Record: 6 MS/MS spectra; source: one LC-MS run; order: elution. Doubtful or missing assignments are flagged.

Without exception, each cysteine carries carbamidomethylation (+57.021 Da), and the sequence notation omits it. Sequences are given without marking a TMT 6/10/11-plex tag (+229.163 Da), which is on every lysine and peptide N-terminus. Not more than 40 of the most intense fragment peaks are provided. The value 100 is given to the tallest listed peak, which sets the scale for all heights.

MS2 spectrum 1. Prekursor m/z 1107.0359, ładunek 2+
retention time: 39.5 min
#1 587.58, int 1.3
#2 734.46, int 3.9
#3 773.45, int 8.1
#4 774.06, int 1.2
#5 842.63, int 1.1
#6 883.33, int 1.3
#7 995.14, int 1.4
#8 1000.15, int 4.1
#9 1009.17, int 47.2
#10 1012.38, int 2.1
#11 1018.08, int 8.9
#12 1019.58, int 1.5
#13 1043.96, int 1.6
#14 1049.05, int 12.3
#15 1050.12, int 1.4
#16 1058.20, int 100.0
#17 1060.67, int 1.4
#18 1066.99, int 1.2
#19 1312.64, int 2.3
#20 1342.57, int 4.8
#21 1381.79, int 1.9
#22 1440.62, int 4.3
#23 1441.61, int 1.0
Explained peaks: 734.46 is y4, 1440.62 is y9, 773.45 is b3 +KAD, 1312.64 is b7, 1012.38 is y6-H2O, 1019.58 is y7-H3PO4, 1342.57 is y9-H3PO4, 842.63 is b4-H3PO4, 1381.79 is b8-H3PO4, 1058.20 is prec-H3PO4++, 1441.61 is y9 M+1
Ranked matches:
1) KADS[Phospho]RSES[Phospho]PTCK, probable
2) KADSRS[Phospho]ES[Phospho]PTCK, outside chance
The peaks do not settle the modification site.

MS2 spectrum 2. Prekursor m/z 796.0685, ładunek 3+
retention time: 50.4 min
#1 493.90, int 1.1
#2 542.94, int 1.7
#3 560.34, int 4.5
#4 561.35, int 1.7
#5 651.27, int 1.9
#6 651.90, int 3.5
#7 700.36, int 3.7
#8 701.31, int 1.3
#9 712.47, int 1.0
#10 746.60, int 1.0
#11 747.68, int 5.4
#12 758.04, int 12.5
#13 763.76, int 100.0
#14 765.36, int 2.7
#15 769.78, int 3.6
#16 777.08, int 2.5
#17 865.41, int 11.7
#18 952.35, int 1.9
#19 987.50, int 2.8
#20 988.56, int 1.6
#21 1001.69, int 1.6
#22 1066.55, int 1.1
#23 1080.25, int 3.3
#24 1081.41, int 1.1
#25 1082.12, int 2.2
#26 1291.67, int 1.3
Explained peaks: 560.34 is y3 +PSK, 700.36 is y8++, 758.04 is y9++ +D, 987.50 is b6, 865.41 is b11-H3PO4++, 763.76 is prec-H3PO4+++, 561.35 is y3 M+1, 988.56 is b6 M+1
Ranked matches:
1) RPMEEDGEEKS[Phospho]PSK, probable

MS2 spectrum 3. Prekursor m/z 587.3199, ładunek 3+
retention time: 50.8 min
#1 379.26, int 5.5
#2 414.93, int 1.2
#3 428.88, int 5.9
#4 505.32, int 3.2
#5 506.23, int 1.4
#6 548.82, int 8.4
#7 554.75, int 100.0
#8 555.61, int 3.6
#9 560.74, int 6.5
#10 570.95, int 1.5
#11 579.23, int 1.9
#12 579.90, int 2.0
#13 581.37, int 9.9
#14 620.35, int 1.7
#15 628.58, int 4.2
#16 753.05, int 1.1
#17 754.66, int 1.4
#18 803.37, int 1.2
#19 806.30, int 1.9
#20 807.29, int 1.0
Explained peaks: 505.32 is y2 +EK, 628.58 is b7++, 379.26 is b3-H3PO4++, 428.88 is b4-H3PO4++, 554.75 is prec-H3PO4+++, 581.37 is prec-H2O+++, 506.23 is y2 M+1
Ranked matches:
1) TKS[Phospho]VGEDEK, favoured
2) T[Phospho]KSVGEDEK, outside chance
The peaks do not settle the modification site.

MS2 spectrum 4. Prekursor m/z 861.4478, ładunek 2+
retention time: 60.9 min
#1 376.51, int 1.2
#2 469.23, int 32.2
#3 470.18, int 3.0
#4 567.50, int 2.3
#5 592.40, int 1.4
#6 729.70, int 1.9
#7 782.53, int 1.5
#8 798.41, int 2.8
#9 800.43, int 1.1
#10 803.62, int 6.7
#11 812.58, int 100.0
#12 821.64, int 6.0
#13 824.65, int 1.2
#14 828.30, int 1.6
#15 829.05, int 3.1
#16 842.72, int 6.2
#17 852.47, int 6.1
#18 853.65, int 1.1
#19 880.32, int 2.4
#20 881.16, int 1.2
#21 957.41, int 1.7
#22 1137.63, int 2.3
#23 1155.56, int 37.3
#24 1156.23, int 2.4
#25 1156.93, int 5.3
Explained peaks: 592.40 is y3 +SEK, 842.72 is y5 +IH, 1155.56 is y8 +PTD, 567.50 is b3 +VGT[Phospho], 880.32 is b6 +PTD, 824.65 is y5-H2O, 1137.63 is y8-H2O, 469.23 is b3-H3PO4, 782.53 is b6-H3PO4, 812.58 is prec-H3PO4++, 470.18 is b3-H3PO4 M+1, 881.16 is b6 M+1
Ranked matches:
1) VGT[Phospho]PTDIHSEK, secure

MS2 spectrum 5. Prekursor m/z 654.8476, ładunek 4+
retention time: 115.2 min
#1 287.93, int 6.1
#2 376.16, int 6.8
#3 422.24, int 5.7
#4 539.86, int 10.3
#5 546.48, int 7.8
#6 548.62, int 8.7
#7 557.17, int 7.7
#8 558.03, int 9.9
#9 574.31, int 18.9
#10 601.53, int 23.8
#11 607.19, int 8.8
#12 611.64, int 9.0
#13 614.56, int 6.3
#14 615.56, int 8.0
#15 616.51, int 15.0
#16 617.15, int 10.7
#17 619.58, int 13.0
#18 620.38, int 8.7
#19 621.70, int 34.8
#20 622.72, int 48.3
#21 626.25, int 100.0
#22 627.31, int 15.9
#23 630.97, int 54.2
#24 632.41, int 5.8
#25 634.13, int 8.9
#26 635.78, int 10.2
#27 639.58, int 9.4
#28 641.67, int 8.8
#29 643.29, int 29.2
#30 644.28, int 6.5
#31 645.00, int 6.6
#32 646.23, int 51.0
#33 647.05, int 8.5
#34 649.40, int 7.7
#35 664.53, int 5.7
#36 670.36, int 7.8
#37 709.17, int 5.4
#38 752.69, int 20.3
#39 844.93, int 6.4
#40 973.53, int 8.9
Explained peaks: 376.16 is y1 +K, 574.31 is y3 +PT, 287.93 is y3++, 649.40 is y16+++, 548.62 is b8++
Ranked matches:
1) ALEQSHSLPLPTPSSTS[Phospho]PTK, favoured
2) ALEQSHSLPLPTPSS[Phospho]TSPTK, outside chance
The peaks do not settle the modification site.

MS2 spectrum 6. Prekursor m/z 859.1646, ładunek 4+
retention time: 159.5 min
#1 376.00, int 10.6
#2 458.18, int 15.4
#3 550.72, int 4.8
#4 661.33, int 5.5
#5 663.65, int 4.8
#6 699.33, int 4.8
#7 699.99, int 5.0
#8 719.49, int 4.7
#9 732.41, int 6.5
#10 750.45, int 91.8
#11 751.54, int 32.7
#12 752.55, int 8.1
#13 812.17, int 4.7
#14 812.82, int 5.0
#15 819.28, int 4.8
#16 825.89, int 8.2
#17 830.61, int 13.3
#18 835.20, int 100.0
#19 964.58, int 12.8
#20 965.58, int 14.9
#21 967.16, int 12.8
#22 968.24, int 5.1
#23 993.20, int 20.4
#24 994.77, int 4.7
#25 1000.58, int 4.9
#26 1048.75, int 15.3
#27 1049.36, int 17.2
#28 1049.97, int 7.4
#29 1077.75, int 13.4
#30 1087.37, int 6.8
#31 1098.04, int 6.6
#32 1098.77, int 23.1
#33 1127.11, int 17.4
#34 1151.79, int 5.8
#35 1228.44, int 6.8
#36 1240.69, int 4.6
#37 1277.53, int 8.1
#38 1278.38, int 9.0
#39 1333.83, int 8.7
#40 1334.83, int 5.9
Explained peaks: 750.45 is y6, 376.00 is y6++, 964.58 is y8 +TL, 994.77 is y15++, 663.65 is y15+++, 812.17 is y19+++, 993.20 is y23+++, 458.18 is b2 +LD, 1000.58 is b6, 1087.37 is b7 +S, 967.16 is b12++, 1048.75 is b13++ +Y, 1098.04 is b14++ +V, 732.41 is y6-H2O, 835.20 is y20-H2O+++, 1333.83 is b19-H2O++, 1277.53 is b18-NH3++ or b18-H2O++
Ranked matches:
1) LDPY[Phospho]DSSEDDKEYVGFATLPNQVHR, uncertain
2) LDPYDS[Phospho]SEDDKEYVGFATLPNQVHR, outside chance
3) LDPYDSS[Phospho]EDDKEYVGFATLPNQVHR, outside chance
The peaks do not settle the modification site.

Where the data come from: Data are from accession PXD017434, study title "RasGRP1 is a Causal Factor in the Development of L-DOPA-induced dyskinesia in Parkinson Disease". The sample originates from Mus musculus. The study asks how striatal RasGRP1 contributes to L-DOPA-induced dyskinesia in a 6-hydroxydopamine lesioned mouse model of Parkinson disease. Striatum from wild type and RasGRP1 knockout mice treated with L-DOPA was analysed by TMT-labelled phosphoproteomics, with both genotypes multiplexed in each plex. Conditions of this sample: material: striatum; treatment: L-DOPA; extract: phosphopeptide enrichment (Fe-NTA). Proteins were digested with trypsin. Peptides were fragmented with CID and the spectra were recorded on Orbitrap Fusion. MS2 resolution: low (0.5 m/z tolerance).